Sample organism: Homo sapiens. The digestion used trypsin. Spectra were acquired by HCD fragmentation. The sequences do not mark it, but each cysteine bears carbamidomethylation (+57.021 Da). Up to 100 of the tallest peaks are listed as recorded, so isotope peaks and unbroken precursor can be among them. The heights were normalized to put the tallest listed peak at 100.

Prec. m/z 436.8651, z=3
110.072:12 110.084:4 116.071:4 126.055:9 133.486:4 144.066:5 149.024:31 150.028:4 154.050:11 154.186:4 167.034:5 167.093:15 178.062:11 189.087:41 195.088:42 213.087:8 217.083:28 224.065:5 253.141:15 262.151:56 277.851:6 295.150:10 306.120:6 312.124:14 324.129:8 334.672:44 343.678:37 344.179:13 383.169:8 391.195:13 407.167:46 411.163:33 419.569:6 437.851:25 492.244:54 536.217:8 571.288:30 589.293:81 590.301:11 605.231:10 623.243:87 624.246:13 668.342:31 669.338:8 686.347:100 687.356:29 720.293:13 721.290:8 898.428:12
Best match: SEGHPDPPTESR
Est. probability: 99%
Close rivals: none close
Mods: none; Molecular formula: C53H81N17O22; Calculated mass: 1307.5742 Da; Mass error: -0.6 ppm; Matched intensity: 85%; Bond coverage: 7 of 11; From protein: B-cell CLL/lymphoma 6 member B protein (BCL6B, Q8N143); Protein positions: 164-175; Precursor neutral mass: 1307.573 Da
Annotated peaks: Imm-H (110.072); int. GH-28 (167.093); a2 (189.087); int. GH (195.088); int. PD (213.087); b2 (217.083); y2 (262.151); y5(2+) (295.150); int. EGH-18 (306.120); b6(2+) (312.124); int. EGH (324.129); y6-18(2+) (334.672); y6(2+) (343.678); y6(2+) M+1 (344.179); a4 (383.169); y3 (391.195); int. GHPD (407.167); b4 (411.163); y4 (492.244); y5-18 (571.288); y5 (589.293); y5 M+1 (590.301); b6-18 (605.231); b6 (623.243); b6 M+1 (624.246); y6-18 (668.342); y6 (686.347); y6 M+1 (687.356); b7 (720.293); b7 M+1 (721.290); y8 (898.428)